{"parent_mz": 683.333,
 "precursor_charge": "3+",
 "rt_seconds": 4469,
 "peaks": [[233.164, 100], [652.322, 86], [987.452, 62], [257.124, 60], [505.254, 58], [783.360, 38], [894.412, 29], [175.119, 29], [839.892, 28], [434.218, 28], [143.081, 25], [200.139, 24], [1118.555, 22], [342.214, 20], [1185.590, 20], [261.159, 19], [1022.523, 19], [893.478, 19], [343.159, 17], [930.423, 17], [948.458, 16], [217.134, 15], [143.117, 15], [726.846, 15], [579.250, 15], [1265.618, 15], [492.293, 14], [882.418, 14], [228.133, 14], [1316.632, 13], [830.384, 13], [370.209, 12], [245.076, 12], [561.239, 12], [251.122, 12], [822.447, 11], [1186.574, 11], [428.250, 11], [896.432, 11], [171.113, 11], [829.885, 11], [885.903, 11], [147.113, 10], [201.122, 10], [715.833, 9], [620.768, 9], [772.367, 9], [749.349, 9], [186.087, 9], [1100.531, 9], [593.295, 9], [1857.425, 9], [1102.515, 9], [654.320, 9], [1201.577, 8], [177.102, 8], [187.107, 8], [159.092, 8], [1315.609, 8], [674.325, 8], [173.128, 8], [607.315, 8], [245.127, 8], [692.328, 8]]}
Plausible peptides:
#1 AANIPEHNTIGFMFACVGR, secure
Modifications: none
Bond coverage: 14 of 18
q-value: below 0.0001
Precursor neutral mass: 2046.977 Da
Stretches of unproven order: P5-E6, C16-G18
Assignments: y(1)+ at 175.119, y(4)+ at 434.218, y(5)+ at 505.254, y(6)+ at 652.322, y(7)+ at 783.360, y(8)+ at 930.423, y(9)+ at 987.452, y(10)+ at 1100.531, y(11)+ at 1201.577, y(12)+ at 1315.609, y(13)++ at 726.846, y(15)++ at 839.892, y(16)++ at 896.432, b(2)+ at 143.081, b(3)+ at 257.124, b(4)+ at 370.209, b(9)+ at 948.458, b(11)+ at 1118.555, b(12)+ at 1265.618, b(14)++ at 772.367, b(8)-NH3+ at 830.384, a(4)+ at 342.214, int IG-CO at 143.117, int IG at 171.113, int AN at 186.087, int NI-CO at 200.139, int NI at 228.133, int PEHNT at 579.250

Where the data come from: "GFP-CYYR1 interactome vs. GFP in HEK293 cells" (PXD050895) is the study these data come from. The sample was obtained from Homo sapiens. Sample details: strain: HEK293; material: cell lysate; extract: GFP-Trap affinity pull-down. Proteins were digested with trypsin. Instrument = Q Exactive HF-X; fragmentation = HCD.